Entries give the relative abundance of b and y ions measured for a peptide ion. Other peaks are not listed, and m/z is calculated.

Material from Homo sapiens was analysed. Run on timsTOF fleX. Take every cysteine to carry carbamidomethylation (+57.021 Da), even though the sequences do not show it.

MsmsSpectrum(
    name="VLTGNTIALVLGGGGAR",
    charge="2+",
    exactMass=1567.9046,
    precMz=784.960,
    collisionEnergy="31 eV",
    mz_values=[303.178,314.207,417.220,474.242,485.272,586.320,587.326,686.394,699.404,770.441,799.478,870.516,883.525,982.593,983.600,1084.647,1095.677,1152.699,1198.690,1255.712],
    intensity_values=[42,26,40,88,27,37,65,63,74,92,47,100,40,40,15,6,29,38,24,13],
    ann=["y3","b3","y5","y6","b5","b6","y7","y8","b7","b8","y9","y10","b9","b10","y11","y12","b11","b12","y13","y14"]
)

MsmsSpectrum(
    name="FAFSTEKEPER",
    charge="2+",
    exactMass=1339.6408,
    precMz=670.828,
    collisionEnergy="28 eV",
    mz_values=[530.257,787.394,888.442,940.441,975.474],
    intensity_values=[42,39,38,71,100],
    ann=["y4","y6","y7","b8","y8"]
)

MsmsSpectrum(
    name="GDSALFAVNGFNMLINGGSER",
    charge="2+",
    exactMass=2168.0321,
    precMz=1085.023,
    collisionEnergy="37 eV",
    mz_values=[444.209,448.215,505.237,619.279,662.314,732.363,761.383,845.448,875.426,976.488,1079.516,1090.531,1294.621,1408.664],
    intensity_values=[62,13,12,45,97,100,41,33,93,58,50,41,43,47],
    ann=["b5","y4","y5","y6","b7","y7","b8","y8","b9","y9","b11","y10","y12","y13"]
)

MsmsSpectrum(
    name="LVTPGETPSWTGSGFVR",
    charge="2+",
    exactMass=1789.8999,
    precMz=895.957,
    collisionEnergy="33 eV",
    mz_values=[597.324,622.331,698.372,723.378,795.425,996.490,1068.536,1093.542,1169.584,1194.590,1323.633,1380.654,1477.707,1578.755],
    intensity_values=[100,65,39,8,41,40,21,58,29,88,43,38,48,29],
    ann=["b6","y6","b7","y7","b8","y9","b10","y10","b11","y11","y12","y13","y14","y15"]
)

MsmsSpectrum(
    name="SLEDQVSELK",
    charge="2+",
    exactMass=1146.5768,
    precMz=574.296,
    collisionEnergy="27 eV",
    mz_values=[330.166,445.193,476.271,573.251,575.340,672.320,703.398,818.425,947.468,1001.479,1060.552],
    intensity_values=[44,28,28,48,38,29,38,100,93,43,22],
    ann=["b3","b4","y4","b5","y5","b6","y6","y7","y8","b9","y9"]
)

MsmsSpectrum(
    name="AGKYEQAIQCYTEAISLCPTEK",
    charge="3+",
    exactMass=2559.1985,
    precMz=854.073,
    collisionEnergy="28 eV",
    mz_values=[474.247,474.256,495.256,509.766,549.267,574.287,624.811,634.286,656.803,677.325,707.327,747.371,748.362,771.848,807.367,834.403,850.387,861.446,863.909,907.425,942.448,947.487,963.967,989.505,1018.524,1043.982,1143.032,1147.566,1149.536,1152.530,1248.614,1312.599,1411.677,1413.647,1571.708],
    intensity_values=[20,58,60,66,22,69,59,57,82,47,76,27,70,67,69,100,58,91,67,67,7,76,47,31,50,73,72,36,44,40,8,41,30,14,32],
    ann=["y8^2","y4","b9^2","y9^2","b5","y10^2","y11^2","y5","b11^2","b6","b12^2","y6","b7","b13^2","b14^2","y7","y14^2","b8","b15^2","b16^2","y16^2","y8","b17^2","b9","y9","b18^2","b20^2","y10","b10","y19^2","y11","b11","y12","b12","y13"]
)

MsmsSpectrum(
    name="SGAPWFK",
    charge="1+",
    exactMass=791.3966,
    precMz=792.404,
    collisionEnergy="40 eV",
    mz_values=[294.181,313.151,480.261,499.230,577.313,646.298,648.350,705.372],
    intensity_values=[44,45,52,88,100,33,80,33],
    ann=["y2","b4","y3","b5","y4","b6","y5","y6"]
)

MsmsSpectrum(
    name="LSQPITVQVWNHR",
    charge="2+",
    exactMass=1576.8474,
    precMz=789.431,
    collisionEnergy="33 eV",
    mz_values=[426.235,612.300,640.366,739.435,839.427,938.495,1039.543,1249.680,1266.684],
    intensity_values=[100,87,11,55,83,32,65,23,30],
    ann=["b4","y4","b6","b7","y6","y7","y8","y10","b11"]
)